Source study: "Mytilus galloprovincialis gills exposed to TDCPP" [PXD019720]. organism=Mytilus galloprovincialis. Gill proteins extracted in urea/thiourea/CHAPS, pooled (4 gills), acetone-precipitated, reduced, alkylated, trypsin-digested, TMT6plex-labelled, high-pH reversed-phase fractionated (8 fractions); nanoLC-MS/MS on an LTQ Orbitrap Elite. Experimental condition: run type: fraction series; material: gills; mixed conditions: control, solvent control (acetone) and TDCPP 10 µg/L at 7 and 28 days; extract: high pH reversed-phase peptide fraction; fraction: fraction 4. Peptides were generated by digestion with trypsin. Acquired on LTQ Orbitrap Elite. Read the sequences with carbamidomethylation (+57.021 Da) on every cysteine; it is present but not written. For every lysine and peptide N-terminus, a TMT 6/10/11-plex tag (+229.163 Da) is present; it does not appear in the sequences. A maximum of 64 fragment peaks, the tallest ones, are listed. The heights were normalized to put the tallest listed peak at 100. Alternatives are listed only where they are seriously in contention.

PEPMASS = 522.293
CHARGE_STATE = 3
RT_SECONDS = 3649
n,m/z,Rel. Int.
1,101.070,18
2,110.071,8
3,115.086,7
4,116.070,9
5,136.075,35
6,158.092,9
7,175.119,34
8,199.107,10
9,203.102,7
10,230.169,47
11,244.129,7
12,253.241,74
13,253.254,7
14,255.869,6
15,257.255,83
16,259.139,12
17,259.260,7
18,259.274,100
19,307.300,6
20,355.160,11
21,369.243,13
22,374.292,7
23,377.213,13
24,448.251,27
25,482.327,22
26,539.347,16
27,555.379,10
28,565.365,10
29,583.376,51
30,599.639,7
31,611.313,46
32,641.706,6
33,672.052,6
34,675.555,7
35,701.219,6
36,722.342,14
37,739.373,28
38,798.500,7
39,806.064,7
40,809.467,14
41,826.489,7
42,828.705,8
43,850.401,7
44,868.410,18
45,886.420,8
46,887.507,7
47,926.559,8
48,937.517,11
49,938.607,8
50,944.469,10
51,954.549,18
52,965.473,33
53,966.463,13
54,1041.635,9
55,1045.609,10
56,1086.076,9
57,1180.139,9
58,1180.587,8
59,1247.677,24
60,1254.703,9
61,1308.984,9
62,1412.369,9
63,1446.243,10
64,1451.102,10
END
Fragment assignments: 175.119 -> y1 +R, 377.213 -> y3 +TT, 448.251 -> y4 +A, 611.313 -> y5 +Y, 739.373 -> y6 +Q, 868.410 -> y7 +E, 965.473 -> y8 +P, 826.489 -> b5, 954.549 -> b6 +Q, 158.092 -> y1-NH3, 259.139 -> y2-NH3, 722.342 -> y6-NH3, 850.401 -> y7-H2O, 482.327 -> b2-NH3, 583.376 -> b3-NH3, 809.467 -> b5-NH3, 937.517 -> b6-NH3, 798.500 -> a5, 926.559 -> a6, 355.160 -> int PEQ, 101.070 -> imm Q, 136.075 -> imm Y, 230.169 -> cleaved tag
Assignment: RLTPEQYATTR (prob. 99%)
Modified residues: only the fixed ones | Monoisotopic mass: 1563.8572 Da | Bond coverage: 7 of 10 | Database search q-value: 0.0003 | Protein match: peptide-methionine (R)-S-oxide reductase (MGAL_10B093982, A0A8B6D5V2) | Observed mass: 1563.857 Da